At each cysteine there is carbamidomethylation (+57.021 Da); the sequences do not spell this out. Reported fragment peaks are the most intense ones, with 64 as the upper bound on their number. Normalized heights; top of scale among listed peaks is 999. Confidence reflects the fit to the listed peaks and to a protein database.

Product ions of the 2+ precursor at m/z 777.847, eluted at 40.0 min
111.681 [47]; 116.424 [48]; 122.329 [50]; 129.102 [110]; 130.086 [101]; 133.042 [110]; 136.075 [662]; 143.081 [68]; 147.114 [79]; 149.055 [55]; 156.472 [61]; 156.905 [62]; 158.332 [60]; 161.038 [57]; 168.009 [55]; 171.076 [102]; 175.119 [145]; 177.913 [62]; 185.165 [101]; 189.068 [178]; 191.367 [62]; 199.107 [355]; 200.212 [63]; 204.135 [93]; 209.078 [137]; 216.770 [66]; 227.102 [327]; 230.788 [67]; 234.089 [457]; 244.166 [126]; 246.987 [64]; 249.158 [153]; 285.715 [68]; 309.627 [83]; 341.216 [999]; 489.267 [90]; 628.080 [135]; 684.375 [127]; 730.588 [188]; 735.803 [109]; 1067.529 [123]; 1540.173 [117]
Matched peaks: y3 341.216, Y immonium 136.075, a2 234.089, TP internal 199.107, PE internal 227.102, y8 684.375, y2 244.166, y11 1067.529, a1 133.042, y1-H2O 129.102, y1-NH3 130.086, y1 147.114, AA internal 143.081
Sequence: CTPEYGYGAAGSPPK
Confidence: strong
Modified residues: only the fixed ones; Share of listed intensity explained: 59%; Bonds covered: 5 of 14; Precursor neutral mass: 1553.679 Da

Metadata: Sample organism: Trypanosoma brucei. The sample: material: culture supernatant (released proteins); medium: Creek's Minimal Medium without serum; time: stumpy form; extract: acetone-precipitated protein, in-gel trypsin digest. The sample was digested using trypsin. Measured on Q Exactive.